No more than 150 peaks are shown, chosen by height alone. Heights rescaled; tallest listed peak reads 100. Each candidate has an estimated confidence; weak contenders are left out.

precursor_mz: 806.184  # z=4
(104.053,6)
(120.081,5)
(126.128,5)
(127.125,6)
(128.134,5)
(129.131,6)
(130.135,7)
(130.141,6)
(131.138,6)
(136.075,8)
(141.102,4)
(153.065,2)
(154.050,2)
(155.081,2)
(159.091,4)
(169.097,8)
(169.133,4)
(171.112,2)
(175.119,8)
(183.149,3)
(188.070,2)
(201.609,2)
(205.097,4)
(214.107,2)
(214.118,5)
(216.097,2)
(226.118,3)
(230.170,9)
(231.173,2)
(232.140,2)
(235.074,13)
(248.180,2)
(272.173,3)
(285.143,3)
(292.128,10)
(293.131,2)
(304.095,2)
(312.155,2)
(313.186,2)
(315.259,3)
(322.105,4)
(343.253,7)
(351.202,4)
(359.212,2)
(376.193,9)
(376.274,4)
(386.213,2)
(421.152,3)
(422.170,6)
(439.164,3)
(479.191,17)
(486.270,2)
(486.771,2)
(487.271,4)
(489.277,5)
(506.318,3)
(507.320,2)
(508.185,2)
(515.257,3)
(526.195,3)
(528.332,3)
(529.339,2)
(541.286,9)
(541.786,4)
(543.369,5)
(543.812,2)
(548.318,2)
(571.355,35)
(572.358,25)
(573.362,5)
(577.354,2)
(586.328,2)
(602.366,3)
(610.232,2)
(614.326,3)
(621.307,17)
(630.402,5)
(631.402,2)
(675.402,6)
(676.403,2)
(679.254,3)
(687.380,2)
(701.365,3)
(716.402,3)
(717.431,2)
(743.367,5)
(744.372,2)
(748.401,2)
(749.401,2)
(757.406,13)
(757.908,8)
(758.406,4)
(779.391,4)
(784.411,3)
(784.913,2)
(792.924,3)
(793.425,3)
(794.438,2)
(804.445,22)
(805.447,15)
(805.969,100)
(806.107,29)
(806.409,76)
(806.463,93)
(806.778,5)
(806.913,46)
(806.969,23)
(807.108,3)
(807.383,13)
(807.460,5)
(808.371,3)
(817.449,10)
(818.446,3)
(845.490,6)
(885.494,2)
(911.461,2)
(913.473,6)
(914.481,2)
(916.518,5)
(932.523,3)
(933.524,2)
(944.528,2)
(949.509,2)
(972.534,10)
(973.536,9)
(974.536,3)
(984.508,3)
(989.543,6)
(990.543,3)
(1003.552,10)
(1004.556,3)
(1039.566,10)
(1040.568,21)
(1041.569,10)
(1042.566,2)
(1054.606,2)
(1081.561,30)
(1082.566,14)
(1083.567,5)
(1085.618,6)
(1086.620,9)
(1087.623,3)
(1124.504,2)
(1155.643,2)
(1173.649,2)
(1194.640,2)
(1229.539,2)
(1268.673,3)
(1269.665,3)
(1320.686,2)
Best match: (tmt)-LSISSQSGPVDNVAVVNMLPAGLEVENPR
Confidence: 0.99
Modified residues: a TMT 6/10/11-plex tag on the N-terminus
Chemical formula: C136[13C]4H234N37[15N]O46S
Share of listed intensity explained: 19%
Bonds covered: 17 of 28
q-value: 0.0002
Residues whose order the peaks leave open: S2-I3, P9-M18, G22-L23
Fragment ions: 1081.561 = y10 | 1082.566 = y10+i | 541.286 = y10^2 | 230.170 = whole tag | 175.119 = y1 | 343.253 = b1 | 130.135 = reporter | 989.543 = b8 | 129.131 = reporter | 130.141 = reporter | 104.053 = imm. M | 845.490 = b6 | 913.473 = y8 | 127.125 = reporter | 131.138 = reporter | 126.128 = reporter | 128.134 = reporter | 1083.567 = y10+2i | 630.402 = b4 | 543.369 = b3 | 743.367 = y6 | 541.786 = y10^2+i | 614.326 = y5 | 515.257 = y4 | 932.523 = b7 | 272.173 = y2 | 984.508 = y9 | 226.118 = PAG internal | 990.543 = b8+i | 315.259 = a1 | 386.213 = y3 | 914.481 = y8+i | 717.431 = b5 | 1194.640 = y11 | 744.372 = y6+i | 631.402 = b4+i | 312.155 = PVD internal | 933.524 = b7+i | 313.186 = VVN internal | 231.173 = whole tag+i

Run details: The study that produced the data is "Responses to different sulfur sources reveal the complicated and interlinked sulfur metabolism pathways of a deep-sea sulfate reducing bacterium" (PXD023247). Sample species: Oceanidesulfovibrio marinus. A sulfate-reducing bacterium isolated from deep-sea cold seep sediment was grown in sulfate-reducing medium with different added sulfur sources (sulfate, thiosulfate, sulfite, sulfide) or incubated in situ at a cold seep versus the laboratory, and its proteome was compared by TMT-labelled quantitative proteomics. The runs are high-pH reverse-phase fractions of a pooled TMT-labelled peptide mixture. Conditions of this sample: run type: fraction series; strain: CS1; material: cells. The protease here was trypsin. MS2 spectra: HCD, acquired on Q Exactive Plus.